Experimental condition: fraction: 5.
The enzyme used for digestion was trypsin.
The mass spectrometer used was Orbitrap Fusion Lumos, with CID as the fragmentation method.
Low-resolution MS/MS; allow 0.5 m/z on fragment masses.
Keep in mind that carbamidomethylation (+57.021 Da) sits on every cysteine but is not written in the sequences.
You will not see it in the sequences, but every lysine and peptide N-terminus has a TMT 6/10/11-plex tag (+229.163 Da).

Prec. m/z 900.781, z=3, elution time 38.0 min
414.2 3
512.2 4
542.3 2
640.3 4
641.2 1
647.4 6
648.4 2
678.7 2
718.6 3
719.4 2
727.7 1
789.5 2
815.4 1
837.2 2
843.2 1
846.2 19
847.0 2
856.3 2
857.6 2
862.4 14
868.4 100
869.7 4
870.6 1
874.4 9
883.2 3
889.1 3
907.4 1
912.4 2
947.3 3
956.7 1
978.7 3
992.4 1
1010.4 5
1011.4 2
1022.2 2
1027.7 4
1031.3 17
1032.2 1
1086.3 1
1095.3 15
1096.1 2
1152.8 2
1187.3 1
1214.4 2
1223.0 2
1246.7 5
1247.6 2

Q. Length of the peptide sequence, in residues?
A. The peptide is 21 residues long.

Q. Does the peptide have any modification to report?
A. Yes, the peptide bears phosphorylation on S1.

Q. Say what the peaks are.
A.
* 647.4 = y4
* 789.5 = y6 +AA
* 1246.7 = y11
* 846.2 = y13²⁺ +SK
* 1031.3 = y17²⁺
* 1095.3 = y19²⁺ +GA
* 1152.8 = y20²⁺ +D
* 512.2 = b2 +S[Phospho]D
* 640.3 = b4 +GA
* 1010.4 = b8
* 1027.7 = b17²⁺
* 414.2 = b2-H3PO4
* 542.3 = b4-H3PO4
* 912.4 = b8-H3PO4
* 978.7 = b17-H3PO4²⁺
* 868.4 = precursor-H3PO4³⁺
* 641.2 = b4 isotope
* 648.4 = y4 isotope
* 1011.4 = b8 isotope
* 1247.6 = y11 isotope

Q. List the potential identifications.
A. S[Phospho]DGAPASDSKPGSSEAAPSSK [confident, 99%]

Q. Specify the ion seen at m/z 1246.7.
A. At m/z 1246.7 the ion is y11, which denotes the last 11 residues (PGSSEAAPSSK), charge 1+.

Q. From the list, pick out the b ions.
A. b2, b4, b8 and b17.

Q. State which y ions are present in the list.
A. y4, y6, y11, y13, y17, y19 and y20.